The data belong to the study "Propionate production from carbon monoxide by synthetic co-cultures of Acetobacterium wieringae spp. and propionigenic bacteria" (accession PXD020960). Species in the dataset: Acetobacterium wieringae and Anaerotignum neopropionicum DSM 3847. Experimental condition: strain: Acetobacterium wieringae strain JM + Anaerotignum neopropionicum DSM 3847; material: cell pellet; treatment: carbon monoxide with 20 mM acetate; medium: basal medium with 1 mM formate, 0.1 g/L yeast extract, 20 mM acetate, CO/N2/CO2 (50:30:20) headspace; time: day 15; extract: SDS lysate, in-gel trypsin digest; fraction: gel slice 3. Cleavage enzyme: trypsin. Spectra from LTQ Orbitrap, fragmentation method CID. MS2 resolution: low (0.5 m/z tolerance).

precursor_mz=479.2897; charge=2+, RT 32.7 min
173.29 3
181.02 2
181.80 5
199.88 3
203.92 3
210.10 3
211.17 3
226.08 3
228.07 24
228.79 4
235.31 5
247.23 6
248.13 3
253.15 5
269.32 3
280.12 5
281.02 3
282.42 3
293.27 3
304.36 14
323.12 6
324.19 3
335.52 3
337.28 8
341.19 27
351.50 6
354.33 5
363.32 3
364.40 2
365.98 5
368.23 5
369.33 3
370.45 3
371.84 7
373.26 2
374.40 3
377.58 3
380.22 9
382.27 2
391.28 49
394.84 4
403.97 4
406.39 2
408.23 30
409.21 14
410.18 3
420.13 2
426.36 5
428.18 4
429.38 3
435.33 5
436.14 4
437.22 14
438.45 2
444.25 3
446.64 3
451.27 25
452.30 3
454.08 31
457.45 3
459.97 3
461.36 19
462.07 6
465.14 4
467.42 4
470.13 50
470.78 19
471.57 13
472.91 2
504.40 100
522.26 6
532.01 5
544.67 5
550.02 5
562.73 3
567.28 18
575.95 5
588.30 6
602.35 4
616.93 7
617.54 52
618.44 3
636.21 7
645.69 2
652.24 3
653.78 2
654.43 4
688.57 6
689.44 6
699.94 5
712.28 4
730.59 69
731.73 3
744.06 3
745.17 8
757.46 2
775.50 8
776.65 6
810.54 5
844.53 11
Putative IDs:
1. LNLILSER (prob. 99%)
Modifications: none | Molecular formula: C42H76N12O13 | Theoretical neutral mass: 956.5655 Da | Mass error: -0.7 ppm | Matched intensity: 48% | Cleavages seen: 6 of 7 | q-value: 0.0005 | Precursor neutral mass: 956.565 Da | Order not shown by the fragments: E7-R8
Labelled peaks:
b2-NH3: 211.17
b2: 228.07
y2: 304.36
b3: 341.19
y3: 391.28
b4-NH3: 437.22
precursor-H2O++: 470.13
y4: 504.40
b5: 567.28
y5: 617.54
y5 13C: 618.44
b6: 654.43
y6: 730.59
y6 13C: 731.73
y7: 844.53